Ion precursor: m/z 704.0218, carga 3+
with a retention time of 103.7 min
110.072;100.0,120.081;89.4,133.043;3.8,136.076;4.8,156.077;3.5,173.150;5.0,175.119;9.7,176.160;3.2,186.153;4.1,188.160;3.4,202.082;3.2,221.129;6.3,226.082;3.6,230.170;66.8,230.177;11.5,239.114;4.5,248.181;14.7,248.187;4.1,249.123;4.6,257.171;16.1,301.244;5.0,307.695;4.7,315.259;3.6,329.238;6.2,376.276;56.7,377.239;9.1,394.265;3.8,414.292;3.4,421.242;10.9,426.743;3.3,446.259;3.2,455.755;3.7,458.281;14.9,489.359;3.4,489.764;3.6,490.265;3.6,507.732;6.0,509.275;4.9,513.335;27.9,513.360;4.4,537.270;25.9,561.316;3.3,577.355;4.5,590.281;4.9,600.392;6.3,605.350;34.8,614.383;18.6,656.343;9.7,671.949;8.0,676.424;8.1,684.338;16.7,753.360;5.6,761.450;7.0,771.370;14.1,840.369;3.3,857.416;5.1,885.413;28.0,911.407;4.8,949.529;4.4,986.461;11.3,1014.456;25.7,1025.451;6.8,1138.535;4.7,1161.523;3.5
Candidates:
- [TMT6plex]-FC[Carbamidomethyl]FSNEFSTFTHK[TMT6plex] (very strong)
Monoisotopic mass: 2109.0395 Da; Matched intensity: 71%; Backbone bonds with an ion: 11 of 12; Neutral mass: 2109.044 Da; Order not shown by the fragments: S8-T9
Peaks accounted for:
immonium H	110.072
immonium F	120.081
whole tag	230.170
y1+	376.276
b5+	885.413
y2+	513.335
b2+	537.270
b6+	1014.456
y3+	614.383
b3+	684.338
y2++	257.171
b4+	771.370
a6+	986.461
a3+	656.343
b1+	377.239
y4+	761.450
internal TF-CO	221.129
b4-H2O+	753.360
a5+	857.416
a2+	509.275
y3++	307.695
internal TF	249.123
internal TH	239.114
y6+	949.529
immonium C(cam)	133.043
b7+	1161.523
internal SN	202.082

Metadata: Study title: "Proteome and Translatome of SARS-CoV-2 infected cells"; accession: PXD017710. Organism(s): Homo sapiens. Recorded for this sample: run type: fraction series; material: cells; fraction: 8. Proteins were cut into peptides with trypsin. Fragmentation: HCD; instrument: Q Exactive HF.